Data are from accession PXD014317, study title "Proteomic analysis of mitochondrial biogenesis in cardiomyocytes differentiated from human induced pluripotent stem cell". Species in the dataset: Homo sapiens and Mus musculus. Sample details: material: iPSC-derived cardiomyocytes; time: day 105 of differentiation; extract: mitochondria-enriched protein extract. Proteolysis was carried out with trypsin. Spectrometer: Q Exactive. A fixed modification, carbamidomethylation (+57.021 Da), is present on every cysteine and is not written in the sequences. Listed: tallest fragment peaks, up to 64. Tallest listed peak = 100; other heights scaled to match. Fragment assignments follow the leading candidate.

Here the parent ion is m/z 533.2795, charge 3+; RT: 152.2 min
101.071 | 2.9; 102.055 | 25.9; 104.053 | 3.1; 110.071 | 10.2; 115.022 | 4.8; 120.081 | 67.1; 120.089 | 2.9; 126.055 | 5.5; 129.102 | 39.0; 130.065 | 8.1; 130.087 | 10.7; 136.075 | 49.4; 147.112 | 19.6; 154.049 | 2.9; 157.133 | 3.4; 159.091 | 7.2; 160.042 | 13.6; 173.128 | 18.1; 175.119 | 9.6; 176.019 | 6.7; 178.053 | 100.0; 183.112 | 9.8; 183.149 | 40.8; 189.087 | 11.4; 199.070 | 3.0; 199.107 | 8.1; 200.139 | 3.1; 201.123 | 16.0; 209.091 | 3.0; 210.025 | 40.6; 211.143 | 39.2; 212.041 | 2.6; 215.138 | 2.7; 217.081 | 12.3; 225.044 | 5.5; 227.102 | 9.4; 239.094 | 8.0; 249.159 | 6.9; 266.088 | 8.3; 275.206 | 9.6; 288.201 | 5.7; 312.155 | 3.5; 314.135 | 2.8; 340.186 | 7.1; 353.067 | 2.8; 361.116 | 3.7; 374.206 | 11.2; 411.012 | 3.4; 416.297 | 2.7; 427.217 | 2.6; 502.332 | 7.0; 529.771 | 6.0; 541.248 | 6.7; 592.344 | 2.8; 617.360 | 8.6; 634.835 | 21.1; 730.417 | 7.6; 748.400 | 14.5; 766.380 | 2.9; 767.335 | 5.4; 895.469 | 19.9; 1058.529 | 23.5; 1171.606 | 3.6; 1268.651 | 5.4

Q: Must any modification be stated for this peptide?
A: Negative.

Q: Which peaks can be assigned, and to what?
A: y1 = 147.112, y2 = 275.206, y4 = 502.332, y5 = 617.360, y6 = 748.400, y7 = 895.469, y8 = 1058.529, y8++ = 529.771, y9 = 1171.606, y10 = 1268.651, y10++ = 634.835, b2 = 201.123, b4 = 427.217, y1-H2O = 129.102, y1-NH3 = 130.087, b2-H2O = 183.112, b3-H2O = 312.155, a2 = 173.128, int(SEP) = 314.135, int(EPL) = 340.186, int(MDN) = 361.116, int(PLY) = 374.206, int(PLYFMD) = 767.335, imm(E) = 102.055, imm(M) = 104.053, imm(F) = 120.081, imm(Y) = 136.075

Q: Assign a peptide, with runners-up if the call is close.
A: {"ISEPLYFMDNLKK": 0.99}

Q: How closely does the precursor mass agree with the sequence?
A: Theory gives m/z 533.2813; the error is then -3.4 ppm.

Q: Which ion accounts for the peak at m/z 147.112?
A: You are looking at y1 at m/z 147.112, which corresponds to the last residue (K), charge 1+.